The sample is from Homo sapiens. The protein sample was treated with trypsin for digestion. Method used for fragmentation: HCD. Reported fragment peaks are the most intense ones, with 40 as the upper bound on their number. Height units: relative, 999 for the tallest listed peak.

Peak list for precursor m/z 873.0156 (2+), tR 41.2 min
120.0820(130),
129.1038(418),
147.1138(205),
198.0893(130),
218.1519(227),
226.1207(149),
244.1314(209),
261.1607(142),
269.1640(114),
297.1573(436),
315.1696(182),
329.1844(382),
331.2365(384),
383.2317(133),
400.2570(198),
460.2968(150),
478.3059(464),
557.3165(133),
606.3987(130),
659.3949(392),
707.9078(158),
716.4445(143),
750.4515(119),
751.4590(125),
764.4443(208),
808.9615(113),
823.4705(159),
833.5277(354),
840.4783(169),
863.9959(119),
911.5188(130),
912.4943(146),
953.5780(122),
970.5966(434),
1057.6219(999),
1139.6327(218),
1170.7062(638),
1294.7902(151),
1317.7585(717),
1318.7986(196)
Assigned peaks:
147.1138,y1
218.1519,y2
331.2365,y3
478.3059,y4
606.3987,y5
833.5277,y7
970.5966,y8
1057.6219,y9
1170.7062,y10
1317.7585,y11
659.3949,y11^2
751.4590,y13^2
823.4705,y15^2
244.1314,b3
315.1696,b4
912.4943,b9
1139.6327,b11
707.9078,b13^2
764.4443,b14^2
460.2968,y4-H2O
953.5780,y8-NH3
226.1207,b3-H2O
297.1573,b4-H2O
557.3165,b6-H2O
129.1038,a2
863.9959,parent-H2O^2
261.1607,int. LF
329.1844,int. GSAL
120.0820,immonium F
Sequence: VGSALFLSHNLKFLAK
Reliability: near certain, 99%
Formula: C83H133N21O20
Calculated mass: 1744.0036 Da
Precursor error: +7.5 ppm
Backbone bonds with an ion: 13 of 15
Protein match: Kallistatin (SERPINA4, P29622)
Location: 139-154
Precursor neutral mass: 1744.017 Da
Order taken from the database: G2-S3, N10-L11